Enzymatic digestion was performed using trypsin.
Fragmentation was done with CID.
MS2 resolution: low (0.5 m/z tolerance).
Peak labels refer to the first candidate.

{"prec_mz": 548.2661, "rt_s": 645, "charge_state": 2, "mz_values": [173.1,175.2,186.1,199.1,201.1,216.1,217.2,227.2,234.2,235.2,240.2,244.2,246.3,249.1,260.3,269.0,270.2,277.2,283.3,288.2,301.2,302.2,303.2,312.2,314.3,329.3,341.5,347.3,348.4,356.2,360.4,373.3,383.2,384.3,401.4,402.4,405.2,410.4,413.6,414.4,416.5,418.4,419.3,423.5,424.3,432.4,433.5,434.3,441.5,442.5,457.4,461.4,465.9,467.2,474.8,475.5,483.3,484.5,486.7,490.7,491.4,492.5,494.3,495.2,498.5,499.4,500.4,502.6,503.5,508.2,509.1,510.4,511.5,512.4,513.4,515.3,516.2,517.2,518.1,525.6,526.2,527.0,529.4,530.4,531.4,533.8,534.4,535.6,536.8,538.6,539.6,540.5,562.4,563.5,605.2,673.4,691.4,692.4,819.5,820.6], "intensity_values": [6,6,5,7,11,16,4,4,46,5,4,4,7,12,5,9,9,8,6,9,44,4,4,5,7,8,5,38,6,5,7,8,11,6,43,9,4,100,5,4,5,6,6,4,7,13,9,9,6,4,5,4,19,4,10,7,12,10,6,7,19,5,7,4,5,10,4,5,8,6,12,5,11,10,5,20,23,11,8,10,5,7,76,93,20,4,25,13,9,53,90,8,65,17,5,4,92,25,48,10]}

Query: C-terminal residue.
Arginine, R.

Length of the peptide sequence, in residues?
9 amino acid residues.

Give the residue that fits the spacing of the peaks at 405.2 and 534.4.
gap=129.2; residue=glutamate (E); residue mass=129.0

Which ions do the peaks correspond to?
175.2 [y1 +R], 491.4 [y4 +MNA], 562.4 [y5 +A], 691.4 [y6 +E], 819.5 [y7 +K], 410.4 [y7++], 474.8 [y8++ +E], 277.2 [b2 +FE], 405.2 [b3 +K], 534.4 [b4 +E], 673.4 [y6-H2O], 249.1 [a2], 539.6 [prec-H2O++], 492.5 [y4 isotope], 563.5 [y5 isotope], 692.4 [y6 isotope], 820.6 [y7 isotope]

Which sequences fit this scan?
FEKEAMNAR 99%

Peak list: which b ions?
b2, b3 and b4.